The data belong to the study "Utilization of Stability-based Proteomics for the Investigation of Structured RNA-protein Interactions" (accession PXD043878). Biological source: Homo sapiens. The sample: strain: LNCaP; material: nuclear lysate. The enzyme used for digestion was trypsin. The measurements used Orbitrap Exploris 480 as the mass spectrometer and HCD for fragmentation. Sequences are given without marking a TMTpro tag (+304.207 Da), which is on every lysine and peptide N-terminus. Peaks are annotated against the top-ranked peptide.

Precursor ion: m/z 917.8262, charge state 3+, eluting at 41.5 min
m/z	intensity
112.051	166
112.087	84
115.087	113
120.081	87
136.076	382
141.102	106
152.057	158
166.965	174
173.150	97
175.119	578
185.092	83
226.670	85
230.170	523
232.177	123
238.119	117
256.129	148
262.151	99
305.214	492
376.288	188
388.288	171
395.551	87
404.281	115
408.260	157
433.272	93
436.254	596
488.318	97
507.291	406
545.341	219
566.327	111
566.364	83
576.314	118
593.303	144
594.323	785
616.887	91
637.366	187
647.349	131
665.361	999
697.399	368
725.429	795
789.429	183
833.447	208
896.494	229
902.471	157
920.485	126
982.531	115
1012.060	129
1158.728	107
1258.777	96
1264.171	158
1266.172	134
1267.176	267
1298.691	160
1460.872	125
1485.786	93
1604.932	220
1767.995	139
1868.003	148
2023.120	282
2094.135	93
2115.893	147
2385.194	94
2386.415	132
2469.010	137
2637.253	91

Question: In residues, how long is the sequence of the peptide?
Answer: 21 residues.

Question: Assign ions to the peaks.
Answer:
  175.119 y1
  262.151 y2
  488.318 y4
  545.341 y5
  789.429 y7
  436.254 b1
  507.291 b2
  594.323 b3
  665.361 b4
  833.447 b6
  920.485 b7
  725.429 y7-CH4SO
  1258.777 y9-CH4SO
  1460.872 y11-CH4SO
  1604.932 y13-CH4SO
  1767.995 y14-CH4SO
  2023.120 y17-CH4SO
  576.314 b3-H2O
  647.349 b4-H2O
  902.471 b7-H2O
  408.260 a1
  566.327 a3
  637.366 a4
  896.494 precursor-CH4SO^3
  238.119 internal-SAP-H2O
  256.129 internal-SAP
  112.087 imm R-NH3
  136.076 imm Y
  305.214 tag ion

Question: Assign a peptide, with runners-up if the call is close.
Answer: MASAPASYGSTTTKPM[+15.9949]GLLSR
Match probability: 99%
Also possible: none found

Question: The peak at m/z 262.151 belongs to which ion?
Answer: At m/z 262.151 the ion is y2, which denotes the last 2 residues (SR), charge 1+.